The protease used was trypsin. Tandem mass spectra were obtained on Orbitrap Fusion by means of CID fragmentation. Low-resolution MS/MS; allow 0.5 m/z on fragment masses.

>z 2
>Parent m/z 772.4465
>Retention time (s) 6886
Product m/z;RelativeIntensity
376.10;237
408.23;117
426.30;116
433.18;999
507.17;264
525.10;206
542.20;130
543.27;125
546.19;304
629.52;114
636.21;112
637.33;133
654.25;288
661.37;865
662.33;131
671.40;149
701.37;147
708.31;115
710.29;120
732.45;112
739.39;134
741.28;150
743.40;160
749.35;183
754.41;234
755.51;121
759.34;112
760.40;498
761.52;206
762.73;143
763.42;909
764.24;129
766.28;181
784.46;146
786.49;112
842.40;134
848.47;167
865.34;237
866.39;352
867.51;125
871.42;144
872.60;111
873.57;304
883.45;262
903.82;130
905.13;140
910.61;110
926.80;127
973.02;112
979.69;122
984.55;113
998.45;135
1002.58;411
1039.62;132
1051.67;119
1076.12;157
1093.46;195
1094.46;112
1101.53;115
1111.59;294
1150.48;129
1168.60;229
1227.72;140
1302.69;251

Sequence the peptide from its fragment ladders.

The precursor at m/z 772.4465, charge 2+, has a neutral mass of 1542.878 Da.

y series from the C-terminal end, starting value H2O + H+ (19.018):
y1 376.10: +357.08 = K(+229.16)
y2 433.18: +57.08 = G
y3 546.19: +113.01 = L/I
y4 661.37: +115.18 = D
y5 760.40: +99.03 = V
y6 873.57: +113.17 = L/I
y7 1002.58: +129.01 = E
y8 1101.53: +98.95 = V
y? 1302.69: +201.16 = tentatively N + S, order unknown
Intact peptide (MH+) less the final y ion: 241.20 = tentatively L/I + Q, order unknown

From a start of one proton (1.007), the b ions read from the N-terminal end:
b? 542.20: +541.19 = a gap, not read here
b? 671.40: +129.20 = E
b? 784.46: +113.06 = L/I
b? 883.45: +98.99 = V
b? 998.45: +115.00 = D
b? 1111.59: +113.14 = L/I
b? 1168.60: +57.01 = G
What is left from the last b ion to MH+ less water: 357.28 = K(+229.16)

Together the steps give [241.20][201.16]VELVDLGK[+229.1629], with each open stretch written as its mass. L = Leu or Ile.

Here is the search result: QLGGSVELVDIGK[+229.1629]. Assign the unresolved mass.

241.20 = QL (calculated 241.143)
201.16 = GGS (calculated 201.075)
The peptide's calculated mass is 1542.882 Da.

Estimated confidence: firm
Labelled peaks: 376.10: y1 | 433.18: y2 | 542.20: b6 | 546.19: y3 | 654.25: b7-NH3 | 661.37: y4 | 662.33: y4+i | 671.40: b7 | 743.40: y5-NH3 | 760.40: y5 | 761.52: y5+i | 763.42: prec-H2O^2 | 766.28: b8-H2O | 784.46: b8 | 866.39: b9-NH3 | 867.51: b9-NH3+i | 873.57: y6 | 883.45: b9 | 984.55: y7-H2O | 998.45: b10 | 1002.58: y7 | 1093.46: b11-H2O | 1094.46: b11-H2O+i | 1101.53: y8 | 1111.59: b11 | 1150.48: b12-H2O | 1168.60: b12 | 1227.72: y10-H2O | 1302.69: y11